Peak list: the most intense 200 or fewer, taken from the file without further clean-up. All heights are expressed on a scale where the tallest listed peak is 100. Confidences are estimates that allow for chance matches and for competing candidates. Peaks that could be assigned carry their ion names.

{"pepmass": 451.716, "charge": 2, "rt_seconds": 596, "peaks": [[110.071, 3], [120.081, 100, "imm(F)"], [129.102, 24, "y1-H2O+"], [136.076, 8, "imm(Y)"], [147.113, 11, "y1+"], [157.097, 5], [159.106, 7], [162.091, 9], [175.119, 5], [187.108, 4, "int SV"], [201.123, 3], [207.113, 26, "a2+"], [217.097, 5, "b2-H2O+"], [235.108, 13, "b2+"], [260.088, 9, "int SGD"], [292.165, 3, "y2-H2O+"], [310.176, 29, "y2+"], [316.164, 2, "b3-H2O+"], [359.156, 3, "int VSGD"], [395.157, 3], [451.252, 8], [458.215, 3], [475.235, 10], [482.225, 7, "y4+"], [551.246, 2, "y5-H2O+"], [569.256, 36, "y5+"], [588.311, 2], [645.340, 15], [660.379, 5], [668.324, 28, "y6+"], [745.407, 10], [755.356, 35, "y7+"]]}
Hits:
1. FSVSGDYK (99%)
Theoretical neutral mass: 901.4181 Da | Share of listed intensity explained: 80% | Bond coverage: 6 of 7 | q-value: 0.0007 | Measured neutral mass: 901.417 Da

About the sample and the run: Enzyme: trypsin.